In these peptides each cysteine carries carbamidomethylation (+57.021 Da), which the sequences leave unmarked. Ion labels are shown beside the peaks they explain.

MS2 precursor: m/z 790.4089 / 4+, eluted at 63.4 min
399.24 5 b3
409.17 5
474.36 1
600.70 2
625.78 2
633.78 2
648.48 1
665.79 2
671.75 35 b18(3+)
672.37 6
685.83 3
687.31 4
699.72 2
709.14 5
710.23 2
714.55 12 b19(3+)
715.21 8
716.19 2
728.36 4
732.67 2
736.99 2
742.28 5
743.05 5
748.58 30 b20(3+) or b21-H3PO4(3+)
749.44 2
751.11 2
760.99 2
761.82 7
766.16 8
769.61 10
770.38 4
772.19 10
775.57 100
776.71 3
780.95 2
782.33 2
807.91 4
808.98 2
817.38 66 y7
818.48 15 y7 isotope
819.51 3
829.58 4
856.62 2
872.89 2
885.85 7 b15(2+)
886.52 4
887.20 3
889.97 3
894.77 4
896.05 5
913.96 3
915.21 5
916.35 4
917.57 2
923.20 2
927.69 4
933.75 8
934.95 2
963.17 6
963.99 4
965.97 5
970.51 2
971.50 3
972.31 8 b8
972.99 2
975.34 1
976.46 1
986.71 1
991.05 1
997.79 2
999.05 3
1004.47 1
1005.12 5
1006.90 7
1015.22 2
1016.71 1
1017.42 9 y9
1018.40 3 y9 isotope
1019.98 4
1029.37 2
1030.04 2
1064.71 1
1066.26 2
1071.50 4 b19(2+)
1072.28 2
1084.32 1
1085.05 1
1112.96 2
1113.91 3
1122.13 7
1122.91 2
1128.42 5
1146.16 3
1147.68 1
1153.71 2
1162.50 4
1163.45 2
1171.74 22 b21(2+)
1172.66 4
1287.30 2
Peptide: IERPVS(ph)PLRDAEDVLGNAETVPFVLDVK
Estimated confidence: very high, 98%
Molecular formula: C137H225N36O47P; Precursor mass error: +0.1 ppm; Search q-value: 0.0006; Protein match: Beta-gamma crystallin domain containing 3 (Crybg3, A0A338P6N4); Position in protein: 1762-1789; Organism: Mus musculus; Precursor neutral mass: 3157.606 Da; Residues whose order the peaks leave open: I1-R3, P4-L8, R9-L15, G16-A18, T20-V21, P22-K28

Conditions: The sample comes from Mus musculus. Sample conditions: run type: fraction series; material: testis; extract: phosphopeptides, SCX-IMAC enrichment; fraction: 9. Enzymatic digestion was performed using trypsin. Fragment spectra were generated by CID and measured on LTQ Orbitrap. Fragments were measured at unit resolution, so match them within 0.5 m/z.